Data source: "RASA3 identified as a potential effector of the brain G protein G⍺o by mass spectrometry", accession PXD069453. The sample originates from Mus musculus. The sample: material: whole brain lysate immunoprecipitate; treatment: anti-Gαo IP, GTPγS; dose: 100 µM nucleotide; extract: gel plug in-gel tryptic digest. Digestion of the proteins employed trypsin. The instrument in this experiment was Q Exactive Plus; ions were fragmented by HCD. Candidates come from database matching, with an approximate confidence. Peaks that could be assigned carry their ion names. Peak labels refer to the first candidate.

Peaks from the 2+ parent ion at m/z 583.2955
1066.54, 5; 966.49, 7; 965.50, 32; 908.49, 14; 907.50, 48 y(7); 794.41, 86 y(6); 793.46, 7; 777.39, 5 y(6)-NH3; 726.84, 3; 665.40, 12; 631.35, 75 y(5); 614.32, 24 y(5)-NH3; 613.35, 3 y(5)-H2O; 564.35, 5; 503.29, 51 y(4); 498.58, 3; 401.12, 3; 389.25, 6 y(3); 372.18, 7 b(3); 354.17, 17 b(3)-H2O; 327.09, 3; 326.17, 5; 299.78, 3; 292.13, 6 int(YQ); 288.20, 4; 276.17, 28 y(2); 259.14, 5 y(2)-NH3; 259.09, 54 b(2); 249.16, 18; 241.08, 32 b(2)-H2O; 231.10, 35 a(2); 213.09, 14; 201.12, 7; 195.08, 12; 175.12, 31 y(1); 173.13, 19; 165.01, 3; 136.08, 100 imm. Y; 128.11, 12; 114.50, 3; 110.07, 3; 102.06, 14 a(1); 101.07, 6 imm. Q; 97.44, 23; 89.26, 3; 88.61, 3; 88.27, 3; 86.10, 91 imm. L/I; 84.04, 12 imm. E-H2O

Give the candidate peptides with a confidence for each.
EELYQNLTR
Confidence in the match: 99%

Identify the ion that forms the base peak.
Assignment for m/z 136.08: imm. Y, i.e. the immonium ion of tyrosine.

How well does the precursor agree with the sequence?
Referenced to the computed m/z of 583.2960, the error is -0.9 ppm.